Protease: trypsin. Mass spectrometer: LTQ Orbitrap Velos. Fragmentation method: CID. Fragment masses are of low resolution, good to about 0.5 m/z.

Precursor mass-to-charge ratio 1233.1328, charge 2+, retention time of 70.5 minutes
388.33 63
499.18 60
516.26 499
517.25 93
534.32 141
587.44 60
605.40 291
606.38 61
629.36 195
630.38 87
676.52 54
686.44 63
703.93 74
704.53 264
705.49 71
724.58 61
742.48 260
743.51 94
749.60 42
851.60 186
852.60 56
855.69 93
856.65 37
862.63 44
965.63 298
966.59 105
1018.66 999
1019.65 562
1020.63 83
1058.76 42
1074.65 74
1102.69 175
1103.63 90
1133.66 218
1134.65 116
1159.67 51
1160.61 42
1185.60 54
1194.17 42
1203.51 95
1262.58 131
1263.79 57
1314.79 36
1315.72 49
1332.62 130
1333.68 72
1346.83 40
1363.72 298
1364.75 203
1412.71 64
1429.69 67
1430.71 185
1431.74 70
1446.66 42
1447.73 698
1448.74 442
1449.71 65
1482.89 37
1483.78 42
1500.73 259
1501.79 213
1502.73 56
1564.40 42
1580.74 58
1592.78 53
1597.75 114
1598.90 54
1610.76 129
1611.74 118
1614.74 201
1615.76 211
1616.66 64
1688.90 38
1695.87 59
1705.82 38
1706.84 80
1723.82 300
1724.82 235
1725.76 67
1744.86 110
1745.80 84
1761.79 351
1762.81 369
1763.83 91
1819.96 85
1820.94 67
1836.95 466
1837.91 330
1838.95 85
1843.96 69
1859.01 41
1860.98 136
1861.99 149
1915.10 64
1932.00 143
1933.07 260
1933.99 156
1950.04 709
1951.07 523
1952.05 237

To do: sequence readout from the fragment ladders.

From precursor m/z 1233.1328 and charge 2+, the neutral mass comes to 2464.251 Da.

y ions, from the C-terminus, starting at water plus a proton (19.018):
y 516.26: +497.24 = a gap that this step does not resolve
y 629.36: +113.10 = L/I
y 742.48: +113.12 = L/I
y 855.69: +113.21 = L/I
y 1018.66: +162.97 = Y
y 1133.66: +115.00 = D
y 1262.58: +128.92 = E
y 1363.72: +101.14 = T
y 1500.73: +137.01 = H
y 1614.74: +114.01 = N
y 1761.79: +147.05 = F
y 1860.98: +99.19 = V
y 1932.00: +71.02 = A
What is left from the last y ion to MH+: 533.26 = maybe D + N, or Q + T, after taking off the terminal +304.21; order not shown

Starting from a proton (1.007), the b series reads from the N-terminus:
b2 534.32: +533.31 = maybe D + N, or Q + T, after taking off the terminal +304.21; order not shown
b3 605.40: +71.08 = A
b4 704.53: +99.13 = V
b5 851.60: +147.07 = F
b6 965.63: +114.03 = N
b7 1102.69: +137.06 = H
b9 1332.62: +229.93 = maybe D + D, or E + T, or M + V; order not shown
b10 1447.73: +115.11 = D
b11 1610.76: +163.03 = Y
b12 1723.82: +113.06 = L/I
b13 1836.95: +113.13 = L/I
b14 1950.04: +113.09 = L/I
Subtracting water and the last b ion from MH+: 497.21 = a gap that this step does not resolve

Together the steps give (533.31 Da)AVFNHTEDYLLL(497.24 Da), with each open stretch written as its mass. Each L may be isoleucine.

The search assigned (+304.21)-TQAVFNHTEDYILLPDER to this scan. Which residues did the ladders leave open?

(+304.21)-TQ accounts for the 533.31 gap (calc. 533.312).
PDER accounts for the 497.24 gap (calc. 497.223).
Peptide mass: 2464.254 Da (calculated).

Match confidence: near certain
Fragment assignments: y4 516.26 | y5 +L 629.36 | y6 +L 742.48 | y7 +I 855.69 | y8 +Y 1018.66 | y9 +D 1133.66 | y10 +E 1262.58 | y11 +T 1363.72 | y12 +H 1500.73 | y13 +N 1614.74 | y14 +F 1761.79 | y15 +V 1860.98 | y16 +A 1932.00 | b2 +(+304.21)-TQ 534.32 | b3 +A 605.40 | b4 +V 704.53 | b5 +F 851.60 | b6 +N 965.63 | b7 +H 1102.69 | b9 +TE 1332.62 | b10 +D 1447.73 | b11 +Y 1610.76 | b12 +I 1723.82 | b13 +L 1836.95 | b14 +L 1950.04 | y4-NH3 499.18 | y12-H2O 1482.89 | y12-NH3 1483.78 | y13-NH3 1597.75 | y14-NH3 1744.86 | y15-NH3 1843.96 | b3-H2O 587.44 | b4-H2O 686.44 | b8-H2O 1185.60 | b9-H2O 1314.79 | b9-NH3 1315.72 | b10-H2O 1429.69 | b10-NH3 1430.71 | b11-H2O 1592.78 | b12-H2O 1705.82 | b12-NH3 1706.84 | b13-NH3 1819.96 | b14-NH3 1933.07 | a4 676.52 | a7 1074.65 | a12 1695.87 | b3 iso1 606.38 | y5 iso1 630.38 | b4 iso1 705.49 | y6 iso1 743.51 | b5 iso1 852.60 | y7 iso1 856.65 | b6 iso1 966.59 | y8 iso1 1019.65 | b7 iso1 1103.63 | y9 iso1 1134.65 | b9 iso1 1333.68 | y11 iso1 1364.75 | b10-NH3 iso1 1431.74 | b10 iso1 1448.74 | y12 iso1 1501.79 | y13-NH3 iso1 1598.90 | b11 iso1 1611.74 | y13 iso1 1615.76 | b12 iso1 1724.82 | y14-NH3 iso1 1745.80 | y14 iso1 1762.81 | b13-NH3 iso1 1820.94 | b13 iso1 1837.91 | y15 iso1 1861.99 | b14-NH3 iso1 1933.99 | b14 iso1 1951.07